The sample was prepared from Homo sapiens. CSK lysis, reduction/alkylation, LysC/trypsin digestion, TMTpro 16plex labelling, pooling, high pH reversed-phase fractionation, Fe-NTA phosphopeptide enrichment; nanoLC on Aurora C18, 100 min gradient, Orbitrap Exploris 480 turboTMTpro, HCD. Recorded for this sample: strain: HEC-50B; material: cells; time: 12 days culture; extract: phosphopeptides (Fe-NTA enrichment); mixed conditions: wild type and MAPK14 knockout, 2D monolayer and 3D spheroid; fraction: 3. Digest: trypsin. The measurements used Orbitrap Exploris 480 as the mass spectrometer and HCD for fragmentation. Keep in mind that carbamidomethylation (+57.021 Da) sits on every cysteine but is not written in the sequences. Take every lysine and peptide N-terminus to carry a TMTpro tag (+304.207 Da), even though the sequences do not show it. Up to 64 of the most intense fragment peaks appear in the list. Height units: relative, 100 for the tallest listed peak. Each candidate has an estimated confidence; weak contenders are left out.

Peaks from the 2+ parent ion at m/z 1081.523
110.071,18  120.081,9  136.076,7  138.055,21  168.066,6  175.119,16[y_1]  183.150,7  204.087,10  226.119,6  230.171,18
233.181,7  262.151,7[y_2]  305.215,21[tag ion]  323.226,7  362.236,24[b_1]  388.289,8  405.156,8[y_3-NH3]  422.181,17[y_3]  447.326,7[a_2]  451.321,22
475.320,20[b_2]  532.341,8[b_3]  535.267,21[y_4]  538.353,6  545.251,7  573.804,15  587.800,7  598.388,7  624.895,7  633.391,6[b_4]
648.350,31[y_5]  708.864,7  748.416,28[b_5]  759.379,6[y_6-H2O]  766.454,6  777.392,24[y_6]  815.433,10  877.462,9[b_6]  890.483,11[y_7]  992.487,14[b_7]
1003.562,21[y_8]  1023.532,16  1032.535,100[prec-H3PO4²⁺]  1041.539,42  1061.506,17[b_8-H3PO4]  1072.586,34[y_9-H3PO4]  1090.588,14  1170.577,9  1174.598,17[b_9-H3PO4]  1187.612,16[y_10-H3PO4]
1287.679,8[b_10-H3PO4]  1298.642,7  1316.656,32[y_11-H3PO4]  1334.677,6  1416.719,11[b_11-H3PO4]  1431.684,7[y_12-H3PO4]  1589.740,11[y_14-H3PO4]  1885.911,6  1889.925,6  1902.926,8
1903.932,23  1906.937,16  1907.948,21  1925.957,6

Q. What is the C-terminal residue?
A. Arginine, symbol R.

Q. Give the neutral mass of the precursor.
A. 2161.031 Da, calculated as (m/z − 1.00728) × 2.

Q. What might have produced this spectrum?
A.
#1 GLGTDEDS[Phospho]LIEIICSR (prob. 0.99)

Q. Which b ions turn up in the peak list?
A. b1, b2, b3, b4, b5, b6 and b7.

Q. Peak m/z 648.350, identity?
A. The peak at m/z 648.350 belongs to y_5, i.e. the last 5 residues (IICSR), charge 1+.